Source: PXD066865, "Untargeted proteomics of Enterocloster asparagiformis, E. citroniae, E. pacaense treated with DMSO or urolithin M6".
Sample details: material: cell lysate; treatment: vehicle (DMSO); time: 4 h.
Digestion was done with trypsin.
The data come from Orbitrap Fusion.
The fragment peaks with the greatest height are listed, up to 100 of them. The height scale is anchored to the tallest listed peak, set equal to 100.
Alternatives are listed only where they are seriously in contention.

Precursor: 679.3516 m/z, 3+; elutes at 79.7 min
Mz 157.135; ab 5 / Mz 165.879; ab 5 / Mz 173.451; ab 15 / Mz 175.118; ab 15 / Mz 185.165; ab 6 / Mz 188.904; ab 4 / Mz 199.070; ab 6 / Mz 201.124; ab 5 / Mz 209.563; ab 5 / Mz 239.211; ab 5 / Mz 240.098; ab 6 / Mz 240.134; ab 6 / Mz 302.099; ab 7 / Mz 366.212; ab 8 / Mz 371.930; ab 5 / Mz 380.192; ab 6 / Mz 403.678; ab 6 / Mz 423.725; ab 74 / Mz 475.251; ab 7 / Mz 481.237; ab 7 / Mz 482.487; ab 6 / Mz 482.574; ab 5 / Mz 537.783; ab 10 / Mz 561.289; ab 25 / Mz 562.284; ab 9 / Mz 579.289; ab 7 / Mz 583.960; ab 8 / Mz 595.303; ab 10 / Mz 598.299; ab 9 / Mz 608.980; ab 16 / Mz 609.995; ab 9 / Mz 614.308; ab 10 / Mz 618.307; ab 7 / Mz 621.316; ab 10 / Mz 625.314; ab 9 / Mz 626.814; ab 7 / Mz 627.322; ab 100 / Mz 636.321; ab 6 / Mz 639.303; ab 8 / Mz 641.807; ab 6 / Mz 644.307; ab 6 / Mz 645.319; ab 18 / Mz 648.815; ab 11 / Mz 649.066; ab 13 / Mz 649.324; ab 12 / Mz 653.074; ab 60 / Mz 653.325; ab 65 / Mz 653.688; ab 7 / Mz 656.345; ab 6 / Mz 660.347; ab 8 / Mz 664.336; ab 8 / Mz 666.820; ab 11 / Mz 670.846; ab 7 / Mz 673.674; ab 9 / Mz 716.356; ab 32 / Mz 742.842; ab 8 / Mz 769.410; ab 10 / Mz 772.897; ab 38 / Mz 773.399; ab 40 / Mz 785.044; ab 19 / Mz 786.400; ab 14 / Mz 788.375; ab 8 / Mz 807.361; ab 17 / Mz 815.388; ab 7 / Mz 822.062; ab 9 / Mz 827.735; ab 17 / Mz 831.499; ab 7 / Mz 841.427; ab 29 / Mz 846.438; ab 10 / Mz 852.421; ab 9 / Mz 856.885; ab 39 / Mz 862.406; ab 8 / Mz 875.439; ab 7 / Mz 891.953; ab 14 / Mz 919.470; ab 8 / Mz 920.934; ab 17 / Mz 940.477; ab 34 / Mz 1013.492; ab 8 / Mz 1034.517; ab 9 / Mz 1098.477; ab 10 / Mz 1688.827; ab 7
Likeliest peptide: GVPTHLVEELN[Deamidated]DRETAVR (prob. 99%)
Modified residues: deamidation on N11
Precursor error: -0.2 ppm
Bonds covered: 12 of 17
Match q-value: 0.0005
Assigned peaks: y1 at 175.118, y6^2 at 366.212, y7^2 at 423.725, y8^2 at 481.237, y9^2 at 537.783, y16^3 at 627.322, b12-H2O^2 at 644.307, b12^2 at 653.325, y17^3 at 660.347, y11^2 at 666.820, prec-NH3^3 at 673.674, y12^2 at 716.356, y13^2 at 772.897, y13^2 isotope at 773.399, y14^2 at 841.427, y7 at 846.438, y15^2 at 891.953, y16^2 at 940.477